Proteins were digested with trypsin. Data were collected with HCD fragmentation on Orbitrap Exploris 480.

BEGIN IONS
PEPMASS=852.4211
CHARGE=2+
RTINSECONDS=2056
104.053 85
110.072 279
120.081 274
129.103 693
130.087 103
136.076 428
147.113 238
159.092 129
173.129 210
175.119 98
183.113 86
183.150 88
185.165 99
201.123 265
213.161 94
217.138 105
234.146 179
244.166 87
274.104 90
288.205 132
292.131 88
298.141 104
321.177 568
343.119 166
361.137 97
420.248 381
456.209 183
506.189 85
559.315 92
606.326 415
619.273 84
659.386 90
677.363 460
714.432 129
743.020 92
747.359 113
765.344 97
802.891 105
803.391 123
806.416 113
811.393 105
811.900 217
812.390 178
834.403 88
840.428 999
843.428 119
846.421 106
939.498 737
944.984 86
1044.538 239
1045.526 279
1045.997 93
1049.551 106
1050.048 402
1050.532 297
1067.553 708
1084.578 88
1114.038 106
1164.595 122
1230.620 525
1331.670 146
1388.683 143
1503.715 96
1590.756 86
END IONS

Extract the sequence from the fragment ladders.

The precursor sits at m/z 852.4211 with charge 2+, so the neutral mass is 1702.828 Da.

Here is the y series, read from the C-terminus and starting from water plus a proton (19.018):
y1 147.113: +128.095 = K
y2 234.146: +87.033 = S
y3 321.177: +87.031 = S
y4 420.248: +99.071 = V
y5 606.326: +186.078 = W
y6 677.363: +71.037 = A
y7 840.428: +163.065 = Y
y8 939.498: +99.070 = V
y9 1067.553: +128.055 = Q
y10 1230.620: +163.067 = Y
y11 1331.670: +101.050 = T
y12 1388.683: +57.013 = G
y13 1503.715: +115.032 = D
y14 1590.756: +87.041 = S
From the last y ion up to MH+: 113.08 = L/I

b-ion ladder, read starting at the N-terminus, from a single proton (1.007):
b2 201.123: +200.116 = possibly L/I + S, or T + V (order not shown)
b? 765.344: +564.221 = an open gap

Record: peptide LSDGTYQVYAWVSSK, matched; mass 1702.820 Da, calculated. Telling L from I takes more than these masses.

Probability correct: 99%
Peak labels:
ion	m/z
y1-H2O	129.10
y1-NH3	130.09
Imm-Y	136.08
y1	147.11
Imm-W	159.09
a2	173.13
b2-H2O	183.11
b2	201.12
y2	234.15
int(DGT)	274.10
int(YQ)	292.13
b3-H2O	298.14
y3	321.18
int(SDGT)	361.14
y4	420.25
b5-H2O	456.21
y5	606.33
b6-H2O	619.27
y6	677.36
b7	765.34
y7	840.43
y8	939.50
y9-H2O	1049.55
y9-NH3	1050.53
y9	1067.55
y10	1230.62
y11	1331.67
y12	1388.68
y13	1503.72
y14	1590.76